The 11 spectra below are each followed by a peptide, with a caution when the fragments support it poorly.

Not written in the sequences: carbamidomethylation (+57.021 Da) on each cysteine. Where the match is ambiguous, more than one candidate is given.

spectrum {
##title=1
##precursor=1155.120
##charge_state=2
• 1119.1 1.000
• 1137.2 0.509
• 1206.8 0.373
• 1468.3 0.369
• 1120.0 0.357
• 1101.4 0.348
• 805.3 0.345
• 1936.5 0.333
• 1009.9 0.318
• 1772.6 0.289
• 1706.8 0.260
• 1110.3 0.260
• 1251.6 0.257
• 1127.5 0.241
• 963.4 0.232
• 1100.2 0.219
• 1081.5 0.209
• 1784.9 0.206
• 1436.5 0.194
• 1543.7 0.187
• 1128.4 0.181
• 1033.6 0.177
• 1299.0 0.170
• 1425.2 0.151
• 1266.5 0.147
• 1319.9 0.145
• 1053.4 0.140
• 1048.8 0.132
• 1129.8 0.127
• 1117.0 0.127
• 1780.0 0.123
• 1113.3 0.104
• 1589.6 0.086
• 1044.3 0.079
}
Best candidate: no peptide assigned

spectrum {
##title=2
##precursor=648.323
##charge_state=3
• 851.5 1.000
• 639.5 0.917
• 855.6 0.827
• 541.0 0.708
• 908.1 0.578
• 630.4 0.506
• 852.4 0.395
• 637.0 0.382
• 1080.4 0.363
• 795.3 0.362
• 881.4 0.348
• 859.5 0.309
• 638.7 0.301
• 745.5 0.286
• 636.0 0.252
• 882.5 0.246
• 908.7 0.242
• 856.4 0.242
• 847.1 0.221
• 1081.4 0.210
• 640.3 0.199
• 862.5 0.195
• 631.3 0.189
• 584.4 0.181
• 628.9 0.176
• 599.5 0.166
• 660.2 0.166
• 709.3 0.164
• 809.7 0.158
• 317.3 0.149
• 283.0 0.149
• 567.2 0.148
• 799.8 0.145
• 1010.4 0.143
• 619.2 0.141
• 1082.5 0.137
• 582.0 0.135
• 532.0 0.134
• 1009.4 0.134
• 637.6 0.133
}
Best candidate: KILVYGSSFHGEFEDSK - 0.70
Interpreted peaks:
567.2: b10++
660.2: b12++
745.5: y13++
795.3: y14++
851.5: y15++
855.6: b15++
908.1: y16++

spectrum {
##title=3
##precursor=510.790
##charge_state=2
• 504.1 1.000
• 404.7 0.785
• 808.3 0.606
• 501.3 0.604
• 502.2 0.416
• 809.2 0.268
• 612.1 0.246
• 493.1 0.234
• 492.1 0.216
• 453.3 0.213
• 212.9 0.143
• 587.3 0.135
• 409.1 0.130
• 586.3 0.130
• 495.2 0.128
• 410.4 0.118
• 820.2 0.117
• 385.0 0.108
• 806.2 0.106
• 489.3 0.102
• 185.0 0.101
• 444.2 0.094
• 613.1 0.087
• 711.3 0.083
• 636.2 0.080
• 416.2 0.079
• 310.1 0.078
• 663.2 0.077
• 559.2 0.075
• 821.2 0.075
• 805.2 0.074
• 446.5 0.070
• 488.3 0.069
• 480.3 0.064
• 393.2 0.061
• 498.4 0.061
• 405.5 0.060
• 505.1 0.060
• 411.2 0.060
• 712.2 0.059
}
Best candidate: DPPVVPPATK - 0.80
Interpreted peaks:
185.0: a2
212.9: b2
310.1: b3
404.7: y8++
409.1: b4
416.2: y4
444.2: y9-H2O++
453.3: y9++
495.2: y5-H2O
501.3: precursor-H2O++
612.1: y6
613.1: y6 13C
711.3: y7
808.3: y8
809.2: y8 13C

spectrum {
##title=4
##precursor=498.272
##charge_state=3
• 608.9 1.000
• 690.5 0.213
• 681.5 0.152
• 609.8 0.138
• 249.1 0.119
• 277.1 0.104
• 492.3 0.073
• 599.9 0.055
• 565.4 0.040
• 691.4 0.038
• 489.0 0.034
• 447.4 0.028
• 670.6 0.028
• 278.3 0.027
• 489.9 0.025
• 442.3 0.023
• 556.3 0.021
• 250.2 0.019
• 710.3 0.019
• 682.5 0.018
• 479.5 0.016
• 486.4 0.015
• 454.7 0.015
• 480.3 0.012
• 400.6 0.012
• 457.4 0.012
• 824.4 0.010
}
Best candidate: IYSGDEVIAEIKR - 0.80
Interpreted peaks:
249.1: a2
277.1: b2
492.3: precursor-H2O+++
556.3: y10-H2O++
565.4: y10++
599.9: y11-H2O++
608.9: y11++
681.5: y12-H2O++
690.5: y12++

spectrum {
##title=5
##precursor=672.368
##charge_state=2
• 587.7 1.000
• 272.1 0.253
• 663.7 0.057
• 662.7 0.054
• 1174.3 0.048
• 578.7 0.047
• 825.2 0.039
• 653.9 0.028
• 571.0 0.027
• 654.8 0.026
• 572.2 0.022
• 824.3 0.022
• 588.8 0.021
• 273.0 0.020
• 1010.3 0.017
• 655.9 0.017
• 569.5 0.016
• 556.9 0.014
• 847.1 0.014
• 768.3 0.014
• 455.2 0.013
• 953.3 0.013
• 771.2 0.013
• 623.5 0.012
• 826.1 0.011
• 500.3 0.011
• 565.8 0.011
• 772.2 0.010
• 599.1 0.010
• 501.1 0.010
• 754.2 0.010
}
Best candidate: not identified

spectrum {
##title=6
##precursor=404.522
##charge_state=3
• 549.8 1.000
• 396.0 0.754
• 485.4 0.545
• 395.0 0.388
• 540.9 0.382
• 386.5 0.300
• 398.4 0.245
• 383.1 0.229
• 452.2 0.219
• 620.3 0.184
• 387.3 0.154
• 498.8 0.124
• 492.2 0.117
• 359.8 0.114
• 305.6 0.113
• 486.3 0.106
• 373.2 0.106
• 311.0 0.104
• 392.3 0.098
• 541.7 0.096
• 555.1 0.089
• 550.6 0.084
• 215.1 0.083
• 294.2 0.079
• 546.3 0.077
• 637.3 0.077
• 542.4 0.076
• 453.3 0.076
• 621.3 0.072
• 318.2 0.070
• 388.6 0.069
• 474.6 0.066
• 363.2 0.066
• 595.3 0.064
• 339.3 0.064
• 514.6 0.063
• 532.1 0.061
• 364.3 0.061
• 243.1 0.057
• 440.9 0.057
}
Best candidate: no peptide assigned

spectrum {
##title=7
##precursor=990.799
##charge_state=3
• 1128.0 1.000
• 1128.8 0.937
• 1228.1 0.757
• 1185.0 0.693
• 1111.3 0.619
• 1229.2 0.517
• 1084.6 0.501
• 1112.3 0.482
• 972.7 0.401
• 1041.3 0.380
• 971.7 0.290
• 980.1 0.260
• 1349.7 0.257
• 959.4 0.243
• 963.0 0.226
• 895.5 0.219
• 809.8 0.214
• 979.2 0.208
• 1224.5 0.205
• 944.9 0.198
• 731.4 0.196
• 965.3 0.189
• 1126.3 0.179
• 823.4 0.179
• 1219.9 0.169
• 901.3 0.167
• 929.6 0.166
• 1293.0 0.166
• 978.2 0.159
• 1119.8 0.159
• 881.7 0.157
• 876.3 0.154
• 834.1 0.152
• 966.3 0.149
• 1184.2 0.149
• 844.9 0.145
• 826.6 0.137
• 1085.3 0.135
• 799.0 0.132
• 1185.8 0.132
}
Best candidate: not identified

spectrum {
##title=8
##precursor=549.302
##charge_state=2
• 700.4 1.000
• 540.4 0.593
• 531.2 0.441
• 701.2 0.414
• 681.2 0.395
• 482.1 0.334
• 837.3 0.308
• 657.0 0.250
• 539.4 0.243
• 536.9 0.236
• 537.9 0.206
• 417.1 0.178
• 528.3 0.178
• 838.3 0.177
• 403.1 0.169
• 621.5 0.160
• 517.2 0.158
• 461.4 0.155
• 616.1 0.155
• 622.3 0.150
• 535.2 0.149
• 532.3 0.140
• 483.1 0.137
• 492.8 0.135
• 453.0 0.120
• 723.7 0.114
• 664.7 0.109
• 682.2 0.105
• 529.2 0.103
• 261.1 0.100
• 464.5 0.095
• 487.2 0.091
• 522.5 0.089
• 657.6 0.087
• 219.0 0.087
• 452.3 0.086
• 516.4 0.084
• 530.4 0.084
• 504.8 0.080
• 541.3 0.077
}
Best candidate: LGFGLKFCR - 0.35
Interpreted peaks:
464.5: y7++
482.1: y3
483.1: y3 13C
492.8: y8++
540.4: precursor-H2O++

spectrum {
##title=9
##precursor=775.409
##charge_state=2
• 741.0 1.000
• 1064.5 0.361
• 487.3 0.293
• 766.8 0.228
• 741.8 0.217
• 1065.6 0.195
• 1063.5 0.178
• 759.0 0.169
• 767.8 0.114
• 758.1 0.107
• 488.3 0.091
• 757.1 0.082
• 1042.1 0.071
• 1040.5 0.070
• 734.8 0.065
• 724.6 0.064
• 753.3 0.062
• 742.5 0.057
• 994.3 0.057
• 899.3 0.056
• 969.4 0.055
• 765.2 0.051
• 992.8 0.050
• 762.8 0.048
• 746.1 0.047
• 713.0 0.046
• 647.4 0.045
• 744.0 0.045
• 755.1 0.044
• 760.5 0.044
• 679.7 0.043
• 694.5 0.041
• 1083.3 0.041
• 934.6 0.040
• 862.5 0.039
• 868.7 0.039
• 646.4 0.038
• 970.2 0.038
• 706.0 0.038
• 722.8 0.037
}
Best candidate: no peptide assigned

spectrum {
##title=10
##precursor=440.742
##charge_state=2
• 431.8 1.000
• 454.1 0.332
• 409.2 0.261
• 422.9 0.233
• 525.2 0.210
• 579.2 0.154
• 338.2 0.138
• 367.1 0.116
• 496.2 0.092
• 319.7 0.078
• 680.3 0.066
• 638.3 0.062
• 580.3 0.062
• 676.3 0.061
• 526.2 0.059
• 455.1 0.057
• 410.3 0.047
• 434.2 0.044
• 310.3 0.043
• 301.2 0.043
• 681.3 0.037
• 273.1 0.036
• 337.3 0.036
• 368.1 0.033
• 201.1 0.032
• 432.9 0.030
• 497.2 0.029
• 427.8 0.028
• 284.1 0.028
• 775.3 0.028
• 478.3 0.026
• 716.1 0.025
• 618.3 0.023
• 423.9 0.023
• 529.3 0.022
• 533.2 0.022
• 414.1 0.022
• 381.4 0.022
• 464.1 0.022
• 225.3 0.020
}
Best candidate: ELLASGYK - 0.95
Interpreted peaks:
310.3: y2
319.7: y6++
338.2: b3-H2O
367.1: y3
368.1: y3 13C
409.2: b4-H2O
410.3: b4-H2O 13C
431.8: precursor-H2O++
454.1: y4
455.1: y4 13C
496.2: b5-H2O
497.2: b5-H2O 13C
525.2: y5
526.2: y5 13C
638.3: y6

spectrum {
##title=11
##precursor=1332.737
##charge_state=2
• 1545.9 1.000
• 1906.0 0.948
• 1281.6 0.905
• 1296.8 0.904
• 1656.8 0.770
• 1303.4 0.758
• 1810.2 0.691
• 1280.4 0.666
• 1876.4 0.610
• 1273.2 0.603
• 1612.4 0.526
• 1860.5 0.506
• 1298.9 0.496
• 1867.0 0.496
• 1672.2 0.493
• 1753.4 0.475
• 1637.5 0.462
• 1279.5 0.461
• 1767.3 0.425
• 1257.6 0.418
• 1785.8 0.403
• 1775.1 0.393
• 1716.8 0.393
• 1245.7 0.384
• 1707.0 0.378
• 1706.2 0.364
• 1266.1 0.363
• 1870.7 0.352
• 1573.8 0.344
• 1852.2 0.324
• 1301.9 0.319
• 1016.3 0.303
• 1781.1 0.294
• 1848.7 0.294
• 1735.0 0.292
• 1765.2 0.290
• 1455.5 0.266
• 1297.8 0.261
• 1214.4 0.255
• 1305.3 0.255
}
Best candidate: no peptide assigned

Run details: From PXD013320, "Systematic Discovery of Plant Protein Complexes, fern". The sample comes from Ceratopteris richardii. Enzymatic digestion was performed using trypsin. Note that the instrument was Orbitrap Fusion. Fragment masses are of low resolution, good to about 0.5 m/z.